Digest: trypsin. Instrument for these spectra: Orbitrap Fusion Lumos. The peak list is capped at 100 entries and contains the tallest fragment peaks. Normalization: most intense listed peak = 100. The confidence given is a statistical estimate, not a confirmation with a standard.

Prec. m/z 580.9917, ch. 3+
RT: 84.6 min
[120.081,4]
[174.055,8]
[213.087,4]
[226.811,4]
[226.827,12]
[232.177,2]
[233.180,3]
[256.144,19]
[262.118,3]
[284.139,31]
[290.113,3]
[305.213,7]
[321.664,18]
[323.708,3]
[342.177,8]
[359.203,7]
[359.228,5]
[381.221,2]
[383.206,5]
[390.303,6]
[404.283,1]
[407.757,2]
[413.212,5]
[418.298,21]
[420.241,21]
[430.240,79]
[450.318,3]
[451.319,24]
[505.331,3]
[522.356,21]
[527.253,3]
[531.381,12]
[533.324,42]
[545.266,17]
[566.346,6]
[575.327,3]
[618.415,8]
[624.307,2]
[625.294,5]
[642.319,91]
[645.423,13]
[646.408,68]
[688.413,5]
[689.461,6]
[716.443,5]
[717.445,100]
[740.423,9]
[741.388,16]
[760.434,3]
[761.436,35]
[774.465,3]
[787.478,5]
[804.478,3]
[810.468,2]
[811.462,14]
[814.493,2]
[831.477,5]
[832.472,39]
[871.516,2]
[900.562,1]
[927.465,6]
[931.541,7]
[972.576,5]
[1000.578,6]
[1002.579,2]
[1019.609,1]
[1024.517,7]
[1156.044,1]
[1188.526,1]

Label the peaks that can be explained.
359.203  y3
430.240  y4
545.266  y5
642.319  y6
321.664  y6++
741.388  y7
927.465  y8
1024.517  y9
420.241  b1
533.324  b2
646.408  b3
717.445  b4
814.493  b5
1000.578  b6
342.177  y3-NH3
413.212  y4-NH3
527.253  y5-H2O
624.307  y6-H2O
625.294  y6-NH3
505.331  a2
618.415  a3
972.576  a6
213.087  internal-PD
256.144  internal-PW-CO
284.139  internal-PW
383.206  internal-PWV
305.213  whole tag

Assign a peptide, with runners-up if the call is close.
[TMTpro]-DLLAPWVPDAPSR (prob. 99%)

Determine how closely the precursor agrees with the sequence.
Computed m/z 580.9916, giving +0.1 ppm error.

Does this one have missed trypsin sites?
None.